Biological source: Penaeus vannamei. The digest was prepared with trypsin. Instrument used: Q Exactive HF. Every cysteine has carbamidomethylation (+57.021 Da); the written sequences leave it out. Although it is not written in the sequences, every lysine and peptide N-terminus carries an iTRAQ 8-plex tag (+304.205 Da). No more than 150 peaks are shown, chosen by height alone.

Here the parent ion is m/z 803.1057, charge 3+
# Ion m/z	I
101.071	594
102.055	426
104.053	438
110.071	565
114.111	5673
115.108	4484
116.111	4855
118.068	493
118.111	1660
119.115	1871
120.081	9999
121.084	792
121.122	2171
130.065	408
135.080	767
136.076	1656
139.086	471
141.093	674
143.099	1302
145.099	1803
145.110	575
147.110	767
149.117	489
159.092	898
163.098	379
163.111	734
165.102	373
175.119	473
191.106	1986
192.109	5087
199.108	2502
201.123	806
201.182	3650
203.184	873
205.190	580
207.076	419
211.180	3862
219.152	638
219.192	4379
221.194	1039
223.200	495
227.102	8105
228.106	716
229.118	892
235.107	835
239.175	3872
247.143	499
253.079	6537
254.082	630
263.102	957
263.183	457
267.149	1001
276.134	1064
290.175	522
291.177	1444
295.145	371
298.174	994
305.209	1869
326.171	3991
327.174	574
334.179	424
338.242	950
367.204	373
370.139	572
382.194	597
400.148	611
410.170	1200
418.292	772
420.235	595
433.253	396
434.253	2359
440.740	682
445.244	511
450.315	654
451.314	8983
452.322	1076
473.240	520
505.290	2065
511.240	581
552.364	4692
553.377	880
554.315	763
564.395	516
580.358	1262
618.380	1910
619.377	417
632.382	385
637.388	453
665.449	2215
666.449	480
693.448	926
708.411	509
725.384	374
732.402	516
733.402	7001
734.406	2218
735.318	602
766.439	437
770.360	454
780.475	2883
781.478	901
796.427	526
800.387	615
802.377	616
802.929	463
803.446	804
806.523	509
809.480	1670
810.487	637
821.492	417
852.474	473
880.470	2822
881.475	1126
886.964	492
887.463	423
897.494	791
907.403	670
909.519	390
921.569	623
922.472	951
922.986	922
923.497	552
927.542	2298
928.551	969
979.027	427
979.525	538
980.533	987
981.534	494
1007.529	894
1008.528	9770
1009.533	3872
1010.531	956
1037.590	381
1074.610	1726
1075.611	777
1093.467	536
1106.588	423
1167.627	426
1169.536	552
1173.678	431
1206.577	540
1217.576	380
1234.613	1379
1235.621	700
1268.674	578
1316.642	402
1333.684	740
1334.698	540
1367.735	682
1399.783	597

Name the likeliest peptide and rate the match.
{"EALDFQPEVFFDLTK": "near certain, 99%"}

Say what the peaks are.
immonium Q (101.071); immonium E (102.055); tag reporter (114.111); tag reporter (115.108); tag reporter (116.111); tag reporter (118.111); tag reporter (119.115); tag reporter (121.122); whole tag (305.209); internal PEV (326.171); internal PEV+i (327.174); internal FFD (410.170); b(1) (434.253); y(1) (451.314); y(1)+i (452.322); internal PEVF (473.240); b(2) (505.290); y(2) (552.364); b(3) (618.380); b(3)+i (619.377); y(3) (665.449); y(3)+i (666.449); b(4) (733.402); b(4)+i (734.406); y(4) (780.475); y(4)+i (781.478); a(5) (852.474); b(5) (880.470); b(5)+i (881.475); y(5) (927.542); y(5)+i (928.551); a(6) (980.533); a(6)+i (981.534); b(6) (1008.528); b(6)+i (1009.533); b(6)+2i (1010.531); y(6) (1074.610); y(6)+i (1075.611); y(7) (1173.678); b(8) (1234.613); b(8)+i (1235.621); b(9) (1333.684); b(9)+i (1334.698); y(9) (1399.783)